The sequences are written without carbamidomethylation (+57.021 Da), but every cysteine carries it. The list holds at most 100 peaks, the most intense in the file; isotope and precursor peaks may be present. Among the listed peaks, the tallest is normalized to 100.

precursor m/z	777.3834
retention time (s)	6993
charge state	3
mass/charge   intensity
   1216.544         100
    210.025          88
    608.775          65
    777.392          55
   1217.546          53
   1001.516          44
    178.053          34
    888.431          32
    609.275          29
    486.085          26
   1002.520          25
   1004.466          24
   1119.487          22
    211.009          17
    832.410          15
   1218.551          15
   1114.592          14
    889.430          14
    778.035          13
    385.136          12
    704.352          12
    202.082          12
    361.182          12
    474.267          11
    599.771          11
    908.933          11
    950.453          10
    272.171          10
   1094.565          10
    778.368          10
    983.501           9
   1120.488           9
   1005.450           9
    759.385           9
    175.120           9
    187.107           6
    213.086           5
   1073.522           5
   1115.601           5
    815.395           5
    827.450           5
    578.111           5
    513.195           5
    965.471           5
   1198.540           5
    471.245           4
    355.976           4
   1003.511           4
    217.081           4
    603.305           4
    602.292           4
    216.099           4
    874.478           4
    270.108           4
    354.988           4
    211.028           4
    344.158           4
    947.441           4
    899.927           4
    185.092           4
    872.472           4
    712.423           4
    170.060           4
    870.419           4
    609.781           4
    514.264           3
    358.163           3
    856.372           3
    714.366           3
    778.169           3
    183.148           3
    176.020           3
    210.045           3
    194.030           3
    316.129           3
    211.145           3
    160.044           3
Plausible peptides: {"SSLDKDLELLPDGDQTEIGER": "99%"}
Chemical formula: C97H160N26O40 | Calculated mass: 2329.1285 Da | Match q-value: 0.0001 | Observed mass: 2329.128 Da
Ions assigned:
  175.120 y1
  183.148 LP-CO internal
  185.092 PD-CO internal
  211.145 LP internal
  213.086 PD internal
  270.108 PDG internal
  344.158 y3-NH3
  358.163 DLE internal
  361.182 y3
  385.136 PDGD internal
  471.245 DLEL internal
  474.267 y4
  513.195 PDGDQ internal
  599.771 y11-H2O^2
  603.305 y5
  608.775 y11^2
  609.275 y11^2 13C
  609.781 y11^2 13C2
  704.352 y6
  759.385 b7
  815.395 y7-NH3
  832.410 y7
  870.419 b8-H2O
  888.431 b8
  889.430 b8 13C
  947.441 y8
  983.501 b9-H2O
  1001.516 b9
  1002.520 b9 13C
  1004.466 y9
  1114.592 b10
  1115.601 b10 13C
  1119.487 y10
  1120.488 y10 13C
  1198.540 y11-H2O
  1216.544 y11
  1217.546 y11 13C
  1218.551 y11 13C2

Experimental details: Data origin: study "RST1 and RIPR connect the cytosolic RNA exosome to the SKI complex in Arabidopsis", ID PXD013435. Source species: Arabidopsis thaliana. Flower buds lysed in Tris/NaCl/Triton buffer; anti-GFP (or anti-HA control) magnetic microbead IP on MACS columns; on-bead elution, trypsin digestion; nanoLC-MS/MS on EASY-nLC 1000 with Q Exactive Plus. Sample details: strain: Col-0; material: flower buds. For digestion, trypsin was used.